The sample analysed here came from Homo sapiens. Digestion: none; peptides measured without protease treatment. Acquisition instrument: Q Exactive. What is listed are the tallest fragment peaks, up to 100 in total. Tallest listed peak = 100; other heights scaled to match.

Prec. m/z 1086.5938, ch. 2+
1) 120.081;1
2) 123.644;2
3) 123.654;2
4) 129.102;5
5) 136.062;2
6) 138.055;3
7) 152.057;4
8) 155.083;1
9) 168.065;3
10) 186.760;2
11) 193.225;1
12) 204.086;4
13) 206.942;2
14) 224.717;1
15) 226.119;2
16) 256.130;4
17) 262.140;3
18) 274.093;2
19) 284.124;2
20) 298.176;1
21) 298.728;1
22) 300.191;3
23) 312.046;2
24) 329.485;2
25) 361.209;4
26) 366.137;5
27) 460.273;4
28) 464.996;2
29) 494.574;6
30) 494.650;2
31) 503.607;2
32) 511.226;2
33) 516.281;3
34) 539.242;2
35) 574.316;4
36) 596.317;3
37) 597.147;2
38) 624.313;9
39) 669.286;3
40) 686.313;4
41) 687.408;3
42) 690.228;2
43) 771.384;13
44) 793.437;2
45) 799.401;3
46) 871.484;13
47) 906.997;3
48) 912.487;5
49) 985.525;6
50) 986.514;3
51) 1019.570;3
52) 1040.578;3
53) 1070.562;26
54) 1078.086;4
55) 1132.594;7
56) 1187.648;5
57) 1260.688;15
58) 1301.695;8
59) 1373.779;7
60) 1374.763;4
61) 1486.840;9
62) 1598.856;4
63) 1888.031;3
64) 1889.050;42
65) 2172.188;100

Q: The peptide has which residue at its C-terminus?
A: K, that is, lysine.

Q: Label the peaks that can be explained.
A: y2 (262.140), y3 (361.209), y4 (460.273), y5 (574.316), y6 (687.408), y8 (871.484), y9 (985.525), y10 (1132.594), y11 (1260.688), y12 (1373.779), y13 (1486.840), y17 (1889.050), b2 (155.083), b3 (284.124), b6 (539.242), b7 (686.313), b8 (799.401), b9 (912.487), b10 (1040.578), b11 (1187.648), b12 (1301.695), b15 (1598.856), y1-H2O (129.102), a3 (256.130), p-NH3 2+ (1078.086), internal PSL (298.176), internal PTGFL (516.281), immonium F (120.081)

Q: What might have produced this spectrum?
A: GPEPTGFLLKFNPSLNVVDK (confident, 99%)